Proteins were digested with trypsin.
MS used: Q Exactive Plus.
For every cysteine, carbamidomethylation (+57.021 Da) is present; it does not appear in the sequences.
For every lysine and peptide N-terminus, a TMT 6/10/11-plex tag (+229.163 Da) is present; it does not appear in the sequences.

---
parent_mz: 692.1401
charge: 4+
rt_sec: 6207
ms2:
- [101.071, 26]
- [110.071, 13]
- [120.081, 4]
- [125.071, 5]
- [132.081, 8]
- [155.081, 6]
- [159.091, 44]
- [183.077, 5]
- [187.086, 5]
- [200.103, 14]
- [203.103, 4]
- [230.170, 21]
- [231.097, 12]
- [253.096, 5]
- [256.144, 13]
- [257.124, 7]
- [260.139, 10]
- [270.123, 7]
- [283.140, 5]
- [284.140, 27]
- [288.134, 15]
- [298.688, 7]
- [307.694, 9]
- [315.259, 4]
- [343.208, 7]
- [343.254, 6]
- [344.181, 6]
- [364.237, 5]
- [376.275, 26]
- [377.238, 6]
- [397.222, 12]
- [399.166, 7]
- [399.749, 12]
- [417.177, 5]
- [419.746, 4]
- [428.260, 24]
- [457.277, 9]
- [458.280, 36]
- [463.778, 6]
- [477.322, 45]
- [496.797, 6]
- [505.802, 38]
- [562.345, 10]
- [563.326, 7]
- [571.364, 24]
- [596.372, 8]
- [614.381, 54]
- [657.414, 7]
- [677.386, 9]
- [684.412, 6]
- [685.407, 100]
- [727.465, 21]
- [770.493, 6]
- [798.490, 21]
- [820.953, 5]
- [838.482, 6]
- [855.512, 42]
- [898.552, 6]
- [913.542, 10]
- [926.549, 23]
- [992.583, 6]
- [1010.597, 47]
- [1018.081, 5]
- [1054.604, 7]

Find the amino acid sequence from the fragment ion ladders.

In neutral form, the 4+ precursor at m/z 692.1401 has a mass of 2764.531 Da.

y series, C-terminal residue first, counted from water plus a proton (19.018):
y1 376.275: +357.257 = K(+229.16)
y2 477.322: +101.047 = T
y3 614.381: +137.059 = H
y4 727.465: +113.084 = L/I
y5 913.542: +186.077 = W
y6 1010.597: +97.055 = P
Difference between MH+ and the last y ion: 1754.94 = an open gap

Beginning at a proton (1.007), read the b ions from the N-terminus:
b1 343.254: +342.247 = L/I with the terminal +229.16
b2 458.280: +115.026 = D
b3 571.364: +113.084 = L/I
b4 685.407: +114.043 = N
b5 798.490: +113.083 = L/I
b6 855.512: +57.022 = G
b7 926.549: +71.037 = A
b8 1054.604: +128.055 = Q

b 1054.604 plus y 1010.597 differs from the neutral mass plus two protons by 701.34 = an open gap

Combined: LDLNLGAQ[701.34]PWLHTK. These steps give only the mass of each gap. Each L may be isoleucine.

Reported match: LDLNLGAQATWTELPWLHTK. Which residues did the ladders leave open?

The gap of 701.34 is ATWTEL, calculated 701.338.
Whole peptide: calculated 2764.532 Da, measured 2764.531.

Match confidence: 0.99
Labelled peaks: 101.071 = imm(Q) | 110.071 = imm(H) | 159.091 = imm(W) | 200.103 = internal AQ | 203.103 = internal TE-CO | 230.170 = cleaved tag | 231.097 = internal TE | 256.144 = internal PW-CO | 257.124 = internal GAQ | 260.139 = internal TW-CO | 270.123 = internal TW-H2O | 284.140 = internal PW | 288.134 = internal TW | 298.688 = y3-H2O++ | 307.694 = y3++ | 315.259 = a1 | 343.254 = b1 | 344.181 = internal TEL | 364.237 = y4++ | 376.275 = y1 | 397.222 = internal LPW | 399.166 = internal WTE-H2O | 417.177 = internal WTE | 457.277 = y5++ | 458.280 = b2 | 477.322 = y2 | 496.797 = y6-H2O++ | 505.802 = y6++ | 562.345 = y7++ | 571.364 = b3 | 596.372 = y3-H2O | 614.381 = y3 | 657.414 = a4 | 677.386 = y9++ | 685.407 = b4 | 727.465 = y4 | 770.493 = a5 | 798.490 = b5 | 820.953 = y11++ | 838.482 = b6-NH3 | 855.512 = b6 | 898.552 = a7 | 913.542 = y5 | 926.549 = b7 | 992.583 = y6-H2O | 1010.597 = y6 | 1054.604 = b8